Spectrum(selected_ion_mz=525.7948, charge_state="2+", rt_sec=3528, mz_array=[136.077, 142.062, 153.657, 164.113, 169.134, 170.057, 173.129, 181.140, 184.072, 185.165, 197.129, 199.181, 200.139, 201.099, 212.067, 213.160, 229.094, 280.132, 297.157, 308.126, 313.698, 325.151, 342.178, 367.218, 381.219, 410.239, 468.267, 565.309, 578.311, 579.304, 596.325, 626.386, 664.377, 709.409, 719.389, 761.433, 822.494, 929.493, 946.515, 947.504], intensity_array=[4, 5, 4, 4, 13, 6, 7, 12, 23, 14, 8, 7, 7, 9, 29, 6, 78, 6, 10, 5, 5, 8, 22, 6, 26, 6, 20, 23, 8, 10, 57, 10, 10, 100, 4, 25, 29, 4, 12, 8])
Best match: NNIIQTWR[Label:13C(6)]
Match confidence: almost certain, 99%
Other contenders: none in contention
Chemical formula: C40[13C]6H73N15O13 | Theoretical neutral mass: 1049.5714 Da | Explained intensity: 64% | Backbone bonds with an ion: 6 of 7 | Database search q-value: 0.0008 | Measured neutral mass: 1049.575 Da
Identified fragments: 181.14 = y1 | 367.22 = y2 | 468.27 = y3 | 596.33 = y4 | 709.41 = y5 | 822.49 = y6 | 229.09 = b2 | 342.18 = b3 | 164.11 = y1-NH3 | 578.31 = y4-H2O | 579.30 = y4-NH3 | 212.07 = b2-NH3 | 325.15 = b3-NH3 | 565.31 = b5-H2O | 201.10 = a2

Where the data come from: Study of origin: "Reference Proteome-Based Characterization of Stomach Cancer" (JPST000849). Organism: Homo sapiens. Sample conditions: strain: MKN-45; material: cells; health: stomach cancer; fraction: fraction 7. Protease: trypsin. The spectra come from Q Exactive, and fragmentation was by HCD.